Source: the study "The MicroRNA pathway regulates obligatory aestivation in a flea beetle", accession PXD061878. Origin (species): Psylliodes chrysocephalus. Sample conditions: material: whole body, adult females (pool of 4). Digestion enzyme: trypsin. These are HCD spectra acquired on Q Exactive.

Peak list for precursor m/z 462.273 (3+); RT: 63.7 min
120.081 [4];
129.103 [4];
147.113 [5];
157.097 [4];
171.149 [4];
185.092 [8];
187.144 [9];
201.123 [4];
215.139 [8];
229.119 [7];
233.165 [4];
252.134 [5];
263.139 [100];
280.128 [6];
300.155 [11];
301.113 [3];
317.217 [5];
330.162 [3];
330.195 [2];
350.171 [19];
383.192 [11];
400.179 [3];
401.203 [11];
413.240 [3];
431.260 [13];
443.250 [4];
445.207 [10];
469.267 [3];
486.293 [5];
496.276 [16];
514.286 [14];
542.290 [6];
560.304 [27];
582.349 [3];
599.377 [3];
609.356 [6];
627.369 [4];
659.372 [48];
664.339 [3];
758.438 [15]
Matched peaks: 147.113: y1; 317.217: y3; 431.260: y4; 560.304: y5; 659.372: y6; 758.438: y7; 215.139: b2; 443.250: b4; 514.286: b5; 627.369: b6; 129.103: y1-H2O; 542.290: y5-H2O; 496.276: b5-H2O; 609.356: b6-H2O; 187.144: a2; 486.293: a5; 599.377: a6; 201.123: LD-CO internal; 229.119: LD internal; 300.155: LDA internal; 301.113: ENG internal; 400.179: VENG internal; 401.203: TLDA internal; 413.240: LDAL internal
Suggested sequence: LTLDALVVENGLK [0.99]
Mods: none; Formula: C62H109N15O20; Source protein: Apolipophorin (PSYICH_LOCUS3168, A0A9P0CET2); Order not fixed by the main ion series: L1-T2, L3-D4, G11-L12